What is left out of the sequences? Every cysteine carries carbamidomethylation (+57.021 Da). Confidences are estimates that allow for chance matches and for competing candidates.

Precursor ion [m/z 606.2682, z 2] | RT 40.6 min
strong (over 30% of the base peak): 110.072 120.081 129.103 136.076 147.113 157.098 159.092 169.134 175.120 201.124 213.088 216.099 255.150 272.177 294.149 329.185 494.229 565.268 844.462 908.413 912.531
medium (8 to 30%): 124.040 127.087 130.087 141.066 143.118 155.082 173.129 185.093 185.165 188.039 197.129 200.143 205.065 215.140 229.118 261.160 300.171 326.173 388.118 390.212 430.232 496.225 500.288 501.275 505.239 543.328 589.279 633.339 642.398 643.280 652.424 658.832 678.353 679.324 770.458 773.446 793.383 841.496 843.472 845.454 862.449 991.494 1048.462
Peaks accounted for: y1 +K (147.113); y2 +M(ox) (294.149); y4 +AE (494.229); y5 +A (565.268); y6 +L (678.353); y7 +D (793.383); y8 +D (908.413); b2 +VG (157.098); y1-NH3 (130.087); y4-CH4SO (430.232); y10-CH4SO (1048.462); a2 (129.103)
Plausible peptides:
1) VGM(ox)DDLAAEM(ox)K | near certain, 99%
Formula: C48H82N12O20S2
Theoretical neutral mass: 1210.5210 Da
Precursor error: +0.7 ppm
Share of listed intensity explained: 22%
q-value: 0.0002
Precursor neutral mass: 1210.522 Da
Residues the ladder does not order: V1-G2, A8-E9

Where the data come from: The enzyme used for digestion was trypsin. The mass spectrometer used was Q Exactive HF-X, with HCD as the fragmentation method.